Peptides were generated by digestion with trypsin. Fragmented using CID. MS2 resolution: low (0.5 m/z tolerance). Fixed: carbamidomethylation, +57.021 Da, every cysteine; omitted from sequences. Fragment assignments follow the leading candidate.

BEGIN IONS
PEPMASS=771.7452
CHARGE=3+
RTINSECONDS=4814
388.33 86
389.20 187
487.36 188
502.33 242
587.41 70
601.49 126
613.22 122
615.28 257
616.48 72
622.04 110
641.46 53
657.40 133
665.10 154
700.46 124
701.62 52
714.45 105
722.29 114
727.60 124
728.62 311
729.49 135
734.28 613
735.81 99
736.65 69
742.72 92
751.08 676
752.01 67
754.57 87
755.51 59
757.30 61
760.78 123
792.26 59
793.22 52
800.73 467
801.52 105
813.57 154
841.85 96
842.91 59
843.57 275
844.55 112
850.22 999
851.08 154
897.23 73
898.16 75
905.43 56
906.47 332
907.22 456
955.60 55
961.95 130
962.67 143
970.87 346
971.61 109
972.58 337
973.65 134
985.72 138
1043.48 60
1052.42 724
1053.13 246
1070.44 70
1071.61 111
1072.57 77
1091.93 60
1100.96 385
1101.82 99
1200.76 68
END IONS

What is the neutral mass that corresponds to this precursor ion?
In daltons, 2312.214, from (m/z − 1.00728) × 3.

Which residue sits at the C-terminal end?
R, arginine.

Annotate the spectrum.
388.33: y3 | 487.36: y4 | 729.49: y6 | 843.57: y7 | 972.58: y8 | 1071.61: y9 | 1200.76: y10 | 665.10: y11++ | 722.29: y12++ | 751.08: y13++ | 800.73: y14++ | 906.47: y16++ | 970.87: y17++ | 1052.42: y18++ | 1100.96: y19++ | 734.28: y19+++ | 502.33: b4 | 714.45: b6 | 813.57: b7 | 985.72: b9 | 622.04: b11++ | 587.41: a5 | 615.28: b5 or y5 | 850.22: y15++ or b15++ | 844.55: y7 iso1 | 973.65: y8 iso1 | 1072.57: y9 iso1

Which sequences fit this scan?
IPYQIVVGDKEVENNQVNVR
How sure: near certain
Close rivals: nothing close

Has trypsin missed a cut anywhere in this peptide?
1: after K10.

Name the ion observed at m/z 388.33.
At m/z 388.33: y3, corresponding to the last 3 residues (NVR), charge 1+.

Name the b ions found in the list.
b4, b6, b7, b9 and b11.

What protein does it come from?
Threonine--tRNA ligase (thrS, A6QHL6), residues 597 to 616.